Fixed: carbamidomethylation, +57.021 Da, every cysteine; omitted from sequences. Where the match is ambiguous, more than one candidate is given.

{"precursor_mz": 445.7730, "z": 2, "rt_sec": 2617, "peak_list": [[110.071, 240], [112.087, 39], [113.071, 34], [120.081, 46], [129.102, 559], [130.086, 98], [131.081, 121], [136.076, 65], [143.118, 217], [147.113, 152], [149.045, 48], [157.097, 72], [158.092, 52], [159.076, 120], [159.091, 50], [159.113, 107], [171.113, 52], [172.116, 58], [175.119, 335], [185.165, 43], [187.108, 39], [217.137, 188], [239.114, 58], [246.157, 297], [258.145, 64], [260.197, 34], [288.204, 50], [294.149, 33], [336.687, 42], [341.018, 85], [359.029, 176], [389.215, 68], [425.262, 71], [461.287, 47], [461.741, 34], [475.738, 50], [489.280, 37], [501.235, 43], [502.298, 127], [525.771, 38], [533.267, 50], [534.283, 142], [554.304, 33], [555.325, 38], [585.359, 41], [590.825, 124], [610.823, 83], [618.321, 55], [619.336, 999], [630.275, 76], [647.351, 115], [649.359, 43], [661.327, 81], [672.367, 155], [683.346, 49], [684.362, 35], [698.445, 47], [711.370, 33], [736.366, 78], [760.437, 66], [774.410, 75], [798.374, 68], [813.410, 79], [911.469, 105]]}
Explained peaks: 129.10 is y1-H2O, 130.09 is y1-NH3, 147.11 is y1, 294.15 is y2, 585.36 is y5-CH4SO, 649.36 is y5, 698.45 is y6-CH4SO
Candidate: KLIEIM(+15.99)K, 90%
Modifications: oxidation on M6
Molecular formula: C40H75N9O11S
Calculated mass: 889.5307 Da
Bonds covered: 3 of 6
Protein: DegV family EDD domain-containing protein (GQ588_07620, A0A857DGR9)
Residues: 213-219
Another precursor seems to contribute: VSAVLGTHTHIQTADAR (4+, m/z 444.99): 175.12 is y1, 187.11 is b2, 246.16 is y2, 258.15 is b3, 533.27 is y5, 661.33 is y6, 774.41 is y7, 911.47 is y8

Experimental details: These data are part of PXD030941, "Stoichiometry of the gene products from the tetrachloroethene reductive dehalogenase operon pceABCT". The sample analysed here came from Dehalobacter restrictus. Protease for the digest: trypsin. These are HCD spectra acquired on Orbitrap Exploris 480.